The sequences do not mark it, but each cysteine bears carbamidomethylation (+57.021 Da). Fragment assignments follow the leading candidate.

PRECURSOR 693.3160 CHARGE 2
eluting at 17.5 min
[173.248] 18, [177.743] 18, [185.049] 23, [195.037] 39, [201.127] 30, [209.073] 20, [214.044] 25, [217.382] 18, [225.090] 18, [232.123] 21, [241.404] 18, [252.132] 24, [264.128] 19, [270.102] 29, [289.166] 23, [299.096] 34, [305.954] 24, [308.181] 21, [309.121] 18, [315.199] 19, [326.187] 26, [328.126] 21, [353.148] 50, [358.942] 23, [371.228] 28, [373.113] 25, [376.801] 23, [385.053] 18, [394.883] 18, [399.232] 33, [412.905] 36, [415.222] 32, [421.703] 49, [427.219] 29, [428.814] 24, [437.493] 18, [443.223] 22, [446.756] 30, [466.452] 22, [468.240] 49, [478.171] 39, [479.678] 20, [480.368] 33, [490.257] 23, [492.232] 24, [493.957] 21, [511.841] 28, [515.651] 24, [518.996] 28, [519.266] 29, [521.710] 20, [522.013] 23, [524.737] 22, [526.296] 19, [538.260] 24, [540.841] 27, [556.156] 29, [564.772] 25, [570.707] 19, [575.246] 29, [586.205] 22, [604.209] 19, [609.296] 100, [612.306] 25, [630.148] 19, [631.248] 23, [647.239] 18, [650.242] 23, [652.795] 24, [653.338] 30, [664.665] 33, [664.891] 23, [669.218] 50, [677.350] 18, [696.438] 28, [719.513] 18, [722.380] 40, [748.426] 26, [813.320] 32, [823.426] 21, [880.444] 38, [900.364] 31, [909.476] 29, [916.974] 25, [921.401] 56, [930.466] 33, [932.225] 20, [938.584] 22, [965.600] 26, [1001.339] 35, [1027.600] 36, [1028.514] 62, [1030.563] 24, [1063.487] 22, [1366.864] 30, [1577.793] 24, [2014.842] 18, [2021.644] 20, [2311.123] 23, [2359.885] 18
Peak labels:
y4 538.260
y5 609.296
y6 722.380
y7 823.426
y8 880.444
Candidate sequences:
- NDEFGTLAESFR 90%
Mods: none
Precursor mass error: -6.1 ppm
Share of listed intensity explained: 8%
Source protein: Sensory rhodopsin II transducer (htr2, Q9HP81)
Precursor neutral mass: 1384.617 Da

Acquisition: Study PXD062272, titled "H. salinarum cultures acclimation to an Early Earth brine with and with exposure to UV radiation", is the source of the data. Sample source (organism): Halobacterium salinarum NRC-1. Experimental condition: strain: NRC-1; material: cell envelope extract; extract: cell envelope proteins, tryptic digest. Proteolysis was carried out with trypsin. Instrument for these spectra: maXis.